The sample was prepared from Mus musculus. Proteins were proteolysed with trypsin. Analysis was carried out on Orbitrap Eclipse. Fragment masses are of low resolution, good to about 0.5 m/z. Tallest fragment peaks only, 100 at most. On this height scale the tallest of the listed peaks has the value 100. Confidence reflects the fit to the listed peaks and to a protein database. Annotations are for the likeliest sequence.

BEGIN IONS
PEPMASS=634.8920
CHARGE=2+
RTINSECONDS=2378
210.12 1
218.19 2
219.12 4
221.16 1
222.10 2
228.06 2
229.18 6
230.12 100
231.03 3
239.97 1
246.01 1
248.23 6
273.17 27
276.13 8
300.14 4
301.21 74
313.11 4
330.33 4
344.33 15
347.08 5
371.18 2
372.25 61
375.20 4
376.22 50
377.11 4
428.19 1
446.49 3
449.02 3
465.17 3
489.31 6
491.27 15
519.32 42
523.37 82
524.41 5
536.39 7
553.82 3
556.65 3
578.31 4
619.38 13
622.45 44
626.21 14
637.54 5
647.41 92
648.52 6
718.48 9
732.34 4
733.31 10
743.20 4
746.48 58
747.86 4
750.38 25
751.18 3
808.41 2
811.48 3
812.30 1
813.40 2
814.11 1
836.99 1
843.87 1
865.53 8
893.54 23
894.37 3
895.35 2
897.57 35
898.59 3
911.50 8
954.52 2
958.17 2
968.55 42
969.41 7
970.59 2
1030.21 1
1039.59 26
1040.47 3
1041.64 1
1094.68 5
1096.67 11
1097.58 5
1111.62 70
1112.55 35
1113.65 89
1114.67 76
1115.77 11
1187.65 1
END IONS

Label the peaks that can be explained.
376.22 y1 +K(+229.16), 523.37 y2 +F, 622.45 y3 +V, 750.38 y4 +Q, 897.57 y5 +F, 968.55 y6 +A, 301.21 b1 +(+229.16)-A, 372.25 b2 +A, 519.32 b3 +F, 647.41 b4 +Q, 746.48 b5 +V, 893.54 b6 +F, 273.17 a1, 344.33 a2, 491.27 a3, 619.38 a4, 718.48 a5, 865.53 a6, 626.21 precursor-18^2+, 377.11 y1 M+1, 524.41 y2 M+1, 648.52 b4 M+1, 751.18 y4 M+1, 894.37 b6 M+1, 898.59 y5 M+1, 969.41 y6 M+1

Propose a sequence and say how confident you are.
1. (+229.16)-AAFQVFK(+229.16), 99%

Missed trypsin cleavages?
No.

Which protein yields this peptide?
Calcium-activated chloride channel regulator 4A (Clca4a, Q6Q473), residues 392 to 398.

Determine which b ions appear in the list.
b1, b2, b3, b4, b5 and b6.